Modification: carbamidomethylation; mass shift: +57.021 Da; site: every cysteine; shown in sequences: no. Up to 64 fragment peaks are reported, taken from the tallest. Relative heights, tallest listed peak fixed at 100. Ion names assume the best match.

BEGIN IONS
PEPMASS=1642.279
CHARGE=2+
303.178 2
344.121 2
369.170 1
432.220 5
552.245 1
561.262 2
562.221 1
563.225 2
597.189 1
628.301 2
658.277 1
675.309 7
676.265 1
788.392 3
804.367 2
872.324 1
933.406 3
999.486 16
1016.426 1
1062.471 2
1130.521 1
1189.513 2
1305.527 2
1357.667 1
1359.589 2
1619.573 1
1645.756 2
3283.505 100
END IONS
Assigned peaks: precursor (3283.51); y8 (999.49); y5 (675.31); y3 (432.22); y6 (788.39); b8 (933.41); y2 (303.18); b10 (1189.51); y4 (561.26); b7 (804.37); int. DNN (344.12); y5-NH3 (658.28); y11 (1357.67); y9 (1130.52); b6 (676.27); b5 (562.22)
Shortlist:
1. ADNNFNKEQQNAFYEILNMPNLNEEQR (0.99)
Mods: none
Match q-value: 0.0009
Protein: Immunoglobulin G-binding protein A (spa, P38507)
Position in protein: 154-180
Species: Staphylococcus aureus

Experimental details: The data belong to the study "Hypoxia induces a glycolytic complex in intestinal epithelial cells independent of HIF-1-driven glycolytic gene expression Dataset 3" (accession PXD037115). This sample is of Homo sapiens origin. Sample details: strain: Caco-2; material: cells. Enzyme: trypsin. Spectra were acquired on Q Exactive. These are deconvoluted peaks, so an ion of higher charge, the precursor included, can appear at its 1+ m/z.